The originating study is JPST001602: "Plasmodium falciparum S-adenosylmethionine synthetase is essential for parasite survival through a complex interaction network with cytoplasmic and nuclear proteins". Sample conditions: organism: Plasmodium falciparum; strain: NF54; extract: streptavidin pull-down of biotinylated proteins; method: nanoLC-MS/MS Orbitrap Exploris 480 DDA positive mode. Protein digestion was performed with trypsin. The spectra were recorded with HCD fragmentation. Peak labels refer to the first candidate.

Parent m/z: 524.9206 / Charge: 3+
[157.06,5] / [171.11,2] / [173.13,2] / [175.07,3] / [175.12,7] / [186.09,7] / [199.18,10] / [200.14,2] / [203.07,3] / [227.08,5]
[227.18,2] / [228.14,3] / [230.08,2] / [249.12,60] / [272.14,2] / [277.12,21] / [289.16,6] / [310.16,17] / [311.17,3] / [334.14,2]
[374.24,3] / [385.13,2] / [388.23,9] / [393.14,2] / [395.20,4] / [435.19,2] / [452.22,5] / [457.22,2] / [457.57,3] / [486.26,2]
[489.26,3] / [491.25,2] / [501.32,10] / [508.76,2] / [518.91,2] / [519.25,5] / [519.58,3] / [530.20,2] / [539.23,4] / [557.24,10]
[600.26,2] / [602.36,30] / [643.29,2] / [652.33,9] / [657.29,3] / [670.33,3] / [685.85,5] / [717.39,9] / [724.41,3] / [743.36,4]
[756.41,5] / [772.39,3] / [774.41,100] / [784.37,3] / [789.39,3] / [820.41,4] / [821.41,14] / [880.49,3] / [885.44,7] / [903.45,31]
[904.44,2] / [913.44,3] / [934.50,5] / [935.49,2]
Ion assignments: y3+ +NIK at 374.24 | y4+ +D at 489.26 | y5+ +Y at 652.33 | y6+ +H at 789.39 | y6++ at 395.20 | y7++ +N at 452.22 | y8++ +I at 508.76 | y9++ +K[+226.0776] at 685.85 | y9+++ at 457.57 | y10++ +D at 743.36 | b2+ +SD at 203.07 | b3+ +K[+226.0776] at 557.24 | b4+ +I at 670.33 | b5+ +N at 784.37 | b8++ +HYD at 600.26 | b9++ +N at 657.29 | b3-H2O+ at 539.23 | a2+ at 175.07 | parent-H2O+++ at 518.91 | parent-NH3+++ at 519.25
Top candidate: SDK[+226.0776]INHYDNIK
Estimated confidence: 40%
Next best: another sequence or form (60%)
Precursor neutral mass: 1571.740 Da